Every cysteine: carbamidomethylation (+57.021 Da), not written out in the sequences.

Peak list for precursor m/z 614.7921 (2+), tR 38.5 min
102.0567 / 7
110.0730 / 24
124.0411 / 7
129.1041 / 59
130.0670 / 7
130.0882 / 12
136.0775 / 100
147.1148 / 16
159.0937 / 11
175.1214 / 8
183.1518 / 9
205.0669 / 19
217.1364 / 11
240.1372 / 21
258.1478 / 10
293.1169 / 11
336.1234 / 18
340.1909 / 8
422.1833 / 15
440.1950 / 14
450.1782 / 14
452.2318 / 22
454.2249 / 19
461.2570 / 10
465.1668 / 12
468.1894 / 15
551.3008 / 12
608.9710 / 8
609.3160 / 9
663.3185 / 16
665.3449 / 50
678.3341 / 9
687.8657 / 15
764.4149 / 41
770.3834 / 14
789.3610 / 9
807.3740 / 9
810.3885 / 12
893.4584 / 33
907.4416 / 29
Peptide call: DGYEVNVYNR (99%)
Calculated monoisotopic mass: 1227.5520 Da
Precursor error: +14.3 ppm
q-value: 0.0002
Source protein: NAD(P)-dependent oxidoreductase (RAK27_07420, A0AAW9K541)
Taxon: Carnobacterium maltaromaticum
Explained peaks: 102.0567 is E immonium | 136.0775 is Y immonium | 175.1214 is y1+ | 336.1234 is b3+ | 452.2318 is y3+ | 465.1668 is b4+ | 551.3008 is y4+ | 665.3449 is y5+ | 764.4149 is y6+ | 893.4584 is y7+

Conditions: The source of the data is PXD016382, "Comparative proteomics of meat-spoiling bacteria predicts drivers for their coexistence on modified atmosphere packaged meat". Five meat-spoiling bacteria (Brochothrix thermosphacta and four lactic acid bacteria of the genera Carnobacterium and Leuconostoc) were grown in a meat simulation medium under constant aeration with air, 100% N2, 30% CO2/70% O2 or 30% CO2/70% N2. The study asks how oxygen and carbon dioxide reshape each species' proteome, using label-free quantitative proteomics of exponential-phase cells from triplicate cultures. Conditions of this sample: material: bacterial cells; medium: meat simulation medium; time: exponential growth phase. For digestion, trypsin was used. The instrument in this experiment was Q Exactive HF-X; ions were fragmented by HCD.